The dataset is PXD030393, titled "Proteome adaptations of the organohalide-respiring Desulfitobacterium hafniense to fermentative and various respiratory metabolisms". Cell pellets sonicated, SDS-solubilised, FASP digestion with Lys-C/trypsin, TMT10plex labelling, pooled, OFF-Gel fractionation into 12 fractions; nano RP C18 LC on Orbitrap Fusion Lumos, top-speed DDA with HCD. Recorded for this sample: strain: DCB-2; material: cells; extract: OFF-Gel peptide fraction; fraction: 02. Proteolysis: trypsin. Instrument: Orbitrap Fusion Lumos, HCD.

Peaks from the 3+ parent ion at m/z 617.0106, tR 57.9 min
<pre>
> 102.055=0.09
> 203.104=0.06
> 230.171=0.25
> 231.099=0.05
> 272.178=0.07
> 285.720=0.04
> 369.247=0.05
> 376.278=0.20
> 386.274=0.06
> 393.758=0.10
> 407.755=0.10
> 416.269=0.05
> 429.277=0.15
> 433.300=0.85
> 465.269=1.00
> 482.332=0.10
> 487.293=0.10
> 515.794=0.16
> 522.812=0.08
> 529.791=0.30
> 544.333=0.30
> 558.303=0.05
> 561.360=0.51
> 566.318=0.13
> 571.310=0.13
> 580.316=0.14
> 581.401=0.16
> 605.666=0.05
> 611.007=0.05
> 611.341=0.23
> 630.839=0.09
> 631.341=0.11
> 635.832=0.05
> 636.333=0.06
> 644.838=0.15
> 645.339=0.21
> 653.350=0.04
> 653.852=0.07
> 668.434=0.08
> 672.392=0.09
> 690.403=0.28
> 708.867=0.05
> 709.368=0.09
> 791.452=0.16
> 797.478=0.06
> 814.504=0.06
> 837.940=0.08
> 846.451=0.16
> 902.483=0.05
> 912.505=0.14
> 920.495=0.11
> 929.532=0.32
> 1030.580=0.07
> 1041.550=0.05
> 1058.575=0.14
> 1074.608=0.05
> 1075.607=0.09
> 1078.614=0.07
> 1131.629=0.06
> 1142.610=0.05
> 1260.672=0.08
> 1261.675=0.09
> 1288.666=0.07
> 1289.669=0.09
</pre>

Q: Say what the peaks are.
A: 376.278 y1, 433.300 y2, 561.360 y3, 690.403 y4, 791.452 y5, 920.495 y6, 386.274 b1, 814.504 b5, 407.755 b5^2+, 929.532 b6, 465.269 b6^2+, 1058.575 b7, 529.791 b7^2+, 580.316 b8^2+, 1288.666 b9, 644.838 b9^2+, 708.867 b10^2+, 416.269 y2-17, 544.333 y3-17, 672.392 y4-18, 902.483 y6-18, 482.332 b2-17, 581.401 b3-17, 668.434 b4-17, 797.478 b5-17, 912.505 b6-17, 1041.550 b7-17, 571.310 b8-18^2+, 635.832 b9-18^2+, 1030.580 a7, 1260.672 a9, 611.007 precursor-18^3+, 611.341 precursor-17^3+, 203.104 int ET-28, 231.099 int ET, 102.055 imm E, 230.171 cleaved tag, 636.333 b9-18^2+ isotope, 645.339 b9^2+ isotope, 1261.675 a9 isotope, 1289.669 b9 isotope

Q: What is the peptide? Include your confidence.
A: {"(+229.16)-RLVSEDETEQGK(+229.16)": "99%"}

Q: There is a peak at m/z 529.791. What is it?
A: m/z 529.791, ion b7^2+, the first 7 residues (RLVSEDE), charge 2+.

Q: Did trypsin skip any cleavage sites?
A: Total missed: 1 (after R1).

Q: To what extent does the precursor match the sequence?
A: m/z (calc) = 617.0071; error = +5.7 ppm.

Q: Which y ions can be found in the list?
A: y1, y2, y3, y4, y5 and y6.